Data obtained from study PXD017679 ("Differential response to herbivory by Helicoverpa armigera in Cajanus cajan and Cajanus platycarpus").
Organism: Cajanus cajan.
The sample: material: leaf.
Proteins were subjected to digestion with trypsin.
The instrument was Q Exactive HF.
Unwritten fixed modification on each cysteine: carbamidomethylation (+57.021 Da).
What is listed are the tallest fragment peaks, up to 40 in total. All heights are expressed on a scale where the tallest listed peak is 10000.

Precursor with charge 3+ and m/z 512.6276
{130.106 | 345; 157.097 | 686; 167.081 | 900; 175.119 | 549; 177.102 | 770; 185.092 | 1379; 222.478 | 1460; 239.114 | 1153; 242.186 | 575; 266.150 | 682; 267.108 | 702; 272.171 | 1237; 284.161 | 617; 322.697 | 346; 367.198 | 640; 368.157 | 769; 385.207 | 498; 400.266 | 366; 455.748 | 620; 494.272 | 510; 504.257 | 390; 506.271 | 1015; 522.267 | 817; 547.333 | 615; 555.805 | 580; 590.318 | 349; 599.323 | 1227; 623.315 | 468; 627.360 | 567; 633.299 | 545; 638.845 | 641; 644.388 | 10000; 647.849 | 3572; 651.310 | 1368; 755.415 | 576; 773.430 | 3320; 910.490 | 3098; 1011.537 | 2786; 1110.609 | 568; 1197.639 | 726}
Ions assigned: 175.12 -> y1+ | 272.17 -> y2+ | 400.27 -> y3+ | 547.33 -> y4+ | 644.39 -> y5+ | 322.70 -> y5++ | 773.43 -> y6+ | 910.49 -> y7+ | 455.75 -> y7++ | 1011.54 -> y8+ | 506.27 -> y8++ | 1110.61 -> y9+ | 555.81 -> y9++ | 1197.64 -> y10+ | 599.32 -> y10++ | 647.85 -> y11++ | 242.19 -> b2+ | 627.36 -> y5-NH3+ | 755.42 -> y6-H2O+ | 590.32 -> y10-H2O++ | 638.85 -> y11-H2O++ | 157.10 -> int. PS-CO | 167.08 -> int. PS-H2O | 185.09 -> int. PS | 239.11 -> int. TH | 266.15 -> int. PSV-H2O | 267.11 -> int. HE | 284.16 -> int. PSV | 368.16 -> int. THE | 385.21 -> int. PSVT | 522.27 -> int. PSVTH | 651.31 -> int. PSVTHE
ID: IKPSVTHEPFKPR
Match probability: 0.99
Next best: none close
Molecular formula: C71H114N20O18
Calculated mass: 1534.8620 Da
Protein match: Homogentisate 1,2-dioxygenase (KK1_015091, A0A151SXY1)
Residues: 70-82
Protein's organism: Cajanus cajan
Measured neutral mass: 1534.861 Da
Stretches of unproven order: I1-K2